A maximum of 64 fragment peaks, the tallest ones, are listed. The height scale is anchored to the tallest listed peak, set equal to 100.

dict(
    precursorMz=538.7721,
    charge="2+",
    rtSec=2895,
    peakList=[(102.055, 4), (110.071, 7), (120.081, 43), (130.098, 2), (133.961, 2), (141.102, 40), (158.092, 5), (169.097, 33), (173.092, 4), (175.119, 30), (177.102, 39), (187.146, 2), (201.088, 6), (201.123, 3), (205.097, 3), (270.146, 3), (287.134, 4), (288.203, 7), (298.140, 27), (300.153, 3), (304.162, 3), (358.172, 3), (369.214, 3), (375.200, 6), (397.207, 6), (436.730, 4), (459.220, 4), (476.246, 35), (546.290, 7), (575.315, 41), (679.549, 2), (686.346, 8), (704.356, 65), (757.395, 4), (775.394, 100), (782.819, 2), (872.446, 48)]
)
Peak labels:
m/z 102.06: Imm-E
m/z 120.08: Imm-F
m/z 141.10: PA-CO internal
m/z 158.09: y1-NH3
m/z 169.10: PA internal
m/z 173.09: TA internal
m/z 175.12: y1
m/z 177.10: a2
m/z 201.09: AE internal
m/z 201.12: VT internal
m/z 205.10: b2
m/z 287.13: y2-NH3
m/z 298.14: PAE internal
m/z 300.15: AEV internal
m/z 304.16: y2
m/z 358.17: y3-NH3
m/z 375.20: y3
m/z 397.21: PAEV internal
m/z 436.73: y8++
m/z 459.22: y4-NH3
m/z 476.25: y4
m/z 575.32: y5
m/z 686.35: y6-H2O
m/z 704.36: y6
m/z 775.39: y7
m/z 872.45: y8
Peptide matches:
  GFPAEVTAER | very strong, 99%
Modifications: none | Chemical formula: C47H73N13O16 | Precursor error: -0.2 ppm | Explained intensity: 93% | From protein: Tyrosine-type recombinase/integrase (FQA18_11365, A0A558G9V3) | Location: 299-308 | Species: Haloferax volcanii | Observed mass: 1075.530 Da

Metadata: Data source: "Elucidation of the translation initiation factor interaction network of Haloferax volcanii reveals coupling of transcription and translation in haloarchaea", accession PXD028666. Organism(s): Haloferax volcanii. Proteins were subjected to digestion with trypsin. Fragment spectra were generated by HCD and measured on LTQ Orbitrap Velos.